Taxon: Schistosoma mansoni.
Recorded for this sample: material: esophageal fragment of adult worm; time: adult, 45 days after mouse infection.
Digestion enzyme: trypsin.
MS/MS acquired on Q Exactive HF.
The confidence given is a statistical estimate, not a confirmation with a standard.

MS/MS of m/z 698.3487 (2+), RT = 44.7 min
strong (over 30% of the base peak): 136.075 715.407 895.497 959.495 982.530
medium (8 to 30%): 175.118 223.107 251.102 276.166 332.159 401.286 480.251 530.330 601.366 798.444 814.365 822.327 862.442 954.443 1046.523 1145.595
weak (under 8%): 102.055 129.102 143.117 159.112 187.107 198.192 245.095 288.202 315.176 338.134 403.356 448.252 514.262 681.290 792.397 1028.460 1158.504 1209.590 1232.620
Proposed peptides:
  VSYSPM(+15.99)NAELLR (99%)
Mods: oxidation on M6
Precursor mass error: -2.5 ppm
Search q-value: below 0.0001
Measured neutral mass: 1394.683 Da
Order taken from the database: V1-S2
Ions assigned: 102.055: imm(E), 136.075: imm(Y), 159.112: a2, 175.118: y1, 187.107: b2, 223.107: internal-SY-CO, 245.095: internal-PM(+15.99), 251.102: internal-SY, 288.202: y2, 332.159: b3-H2O, 338.134: internal-SYS, 401.286: y3, 448.252: y8-CH4SO^2, 480.251: y8^2, 530.330: y4, 601.366: y5, 681.290: b6, 715.407: y6, 798.444: y7-CH4SO, 862.442: y7, 895.497: y8-CH4SO, 959.495: y8, 982.530: y9-CH4SO, 1046.523: y9, 1145.595: y10-CH4SO, 1209.590: y10, 1232.620: y11-CH4SO
Likely also present: REVEANDVDEIEEEEMR [z=3] - 514.262: b4, 814.365: b7, 822.327: y6, 1028.460: b9